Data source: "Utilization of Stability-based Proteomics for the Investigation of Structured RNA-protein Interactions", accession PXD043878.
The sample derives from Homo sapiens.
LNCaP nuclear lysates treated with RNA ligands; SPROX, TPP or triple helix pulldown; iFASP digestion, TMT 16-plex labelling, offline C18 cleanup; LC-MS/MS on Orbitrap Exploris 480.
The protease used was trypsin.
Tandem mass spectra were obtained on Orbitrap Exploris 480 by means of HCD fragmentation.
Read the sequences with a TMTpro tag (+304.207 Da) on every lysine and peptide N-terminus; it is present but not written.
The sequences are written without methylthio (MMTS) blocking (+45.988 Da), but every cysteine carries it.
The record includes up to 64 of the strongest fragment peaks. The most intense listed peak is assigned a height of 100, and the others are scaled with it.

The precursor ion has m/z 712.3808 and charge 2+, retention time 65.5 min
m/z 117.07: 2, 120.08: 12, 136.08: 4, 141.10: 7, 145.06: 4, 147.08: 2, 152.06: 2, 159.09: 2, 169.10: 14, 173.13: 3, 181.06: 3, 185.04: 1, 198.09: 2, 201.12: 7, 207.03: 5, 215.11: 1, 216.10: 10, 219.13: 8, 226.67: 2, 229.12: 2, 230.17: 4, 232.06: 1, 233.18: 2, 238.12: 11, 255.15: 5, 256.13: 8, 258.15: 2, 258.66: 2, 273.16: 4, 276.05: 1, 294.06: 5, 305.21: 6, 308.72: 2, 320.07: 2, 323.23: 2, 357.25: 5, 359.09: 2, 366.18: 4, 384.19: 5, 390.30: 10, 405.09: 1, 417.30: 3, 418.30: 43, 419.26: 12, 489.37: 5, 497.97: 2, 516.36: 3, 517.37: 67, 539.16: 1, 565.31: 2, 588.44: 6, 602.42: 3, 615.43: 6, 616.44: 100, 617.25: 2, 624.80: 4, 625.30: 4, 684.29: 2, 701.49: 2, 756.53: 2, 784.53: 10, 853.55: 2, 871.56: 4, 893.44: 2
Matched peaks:
m/z 219.13: y2
m/z 418.30: b1
m/z 517.37: b2
m/z 616.44: b3
m/z 784.53: b5
m/z 871.56: b6
m/z 201.12: y2-H2O
m/z 258.15: y3-H2O
m/z 853.55: b6-H2O
m/z 390.30: a1
m/z 489.37: a2
m/z 588.44: a3
m/z 756.53: a5
m/z 117.07: internal GS-CO
m/z 141.10: internal PA-CO
m/z 145.06: internal GS
m/z 169.10: internal PA
m/z 198.09: internal SQ-H2O
m/z 207.03: internal CG
m/z 216.10: internal SQ
m/z 238.12: internal PAS-H2O
m/z 256.13: internal PAS
m/z 276.05: internal CGS-H2O
m/z 294.06: internal CGS
m/z 384.19: internal PASQ
m/z 305.21: intact tag
Top hit: LVVPASQCGSL (prob. 99%)
Modifications: only the fixed ones | Elemental formula: C55[13C]7H107N13[15N]2O18S2 | Monoisotopic mass: 1422.7535 Da | Precursor mass error: -4.6 ppm | Backbone bonds with an ion: 6 of 10 | Order not fixed by the main ion series: P4-A5, Q7-G9, S10-L11